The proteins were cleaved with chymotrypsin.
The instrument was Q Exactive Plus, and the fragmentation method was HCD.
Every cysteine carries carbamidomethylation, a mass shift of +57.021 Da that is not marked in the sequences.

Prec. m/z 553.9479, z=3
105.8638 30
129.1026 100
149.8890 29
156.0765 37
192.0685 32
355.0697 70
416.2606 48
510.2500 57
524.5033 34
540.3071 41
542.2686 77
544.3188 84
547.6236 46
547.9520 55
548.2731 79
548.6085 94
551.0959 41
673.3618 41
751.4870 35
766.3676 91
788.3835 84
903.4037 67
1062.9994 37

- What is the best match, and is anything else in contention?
  KKKDQEDDEQQRL [0.99]

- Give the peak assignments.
    129.1026 b2++
  416.2606 y3
  542.2686 int(EQQR)
  544.3188 y4
  548.2731 parent-NH3+++
  548.6085 parent-NH3+++ M+1
  673.3618 y5
  766.3676 y12++
  788.3835 y6
  903.4037 y7

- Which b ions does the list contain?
  b2.

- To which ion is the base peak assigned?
  Identity of m/z 129.1026: b2++ - the first 2 residues (KK), charge 2+.